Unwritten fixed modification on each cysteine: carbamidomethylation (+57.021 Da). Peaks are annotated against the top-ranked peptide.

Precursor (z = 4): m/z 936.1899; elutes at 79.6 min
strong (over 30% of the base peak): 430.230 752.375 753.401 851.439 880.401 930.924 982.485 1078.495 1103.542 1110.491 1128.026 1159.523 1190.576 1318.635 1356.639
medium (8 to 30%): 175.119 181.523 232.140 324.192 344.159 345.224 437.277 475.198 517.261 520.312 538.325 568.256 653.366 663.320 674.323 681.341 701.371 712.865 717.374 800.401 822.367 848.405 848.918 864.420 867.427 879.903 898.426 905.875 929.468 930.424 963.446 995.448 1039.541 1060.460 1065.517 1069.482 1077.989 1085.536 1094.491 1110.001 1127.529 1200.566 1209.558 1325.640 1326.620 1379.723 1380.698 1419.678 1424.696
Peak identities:
175.119 → y1 +R
232.140 → y2 +G
345.224 → y3 +L
717.374 → y6 +PQM[Oxidation]
864.420 → y7 +M[Oxidation]
1200.566 → y10 +AHQ
879.903 → y16++
930.424 → y17++ +T
1110.001 → y20++ +TEE
1159.523 → y21++ +V
568.256 → b5
681.341 → b6 +I
752.375 → b7 +A
851.439 → b8 +V
982.485 → b9 +M
1325.640 → b13
663.320 → b13++
1424.696 → b14 +V
712.865 → b14++
898.426 → y17-CH4SO++
1077.989 → y20-CH4SO++
1127.529 → y21-CH4SO++
1065.517 → b10-H2O
344.159 → TGGQ internal
880.401 → y16++ isotope
930.924 → y17++ isotope
1078.495 → y20-CH4SO++ isotope
1128.026 → y21-CH4SO++ isotope
Matches:
* AMLHDIAVMTGGQVVTEETGGSLEDAHQM[Oxidation]PQM[Oxidation]LGR, probability 0.90
Modified residues: oxidation on M29 and oxidation on M32
Chemical formula: C154H253N45O55S4
Precursor mass error: +1.0 ppm
Explained intensity: 45%
Backbone bonds with an ion: 16 of 34
From protein: Heat shock protein HSP60 (HSP60, A0A125YNH2)
Taxon: Toxoplasma gondii
Measured neutral mass: 3740.730 Da

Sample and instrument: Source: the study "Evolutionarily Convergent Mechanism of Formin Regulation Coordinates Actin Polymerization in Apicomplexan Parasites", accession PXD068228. Sample organism: Toxoplasma gondii ME49. Experimental condition: strain: ME49; extract: in-gel tryptic digest. Proteolysis: trypsin. Data acquired on Orbitrap Eclipse.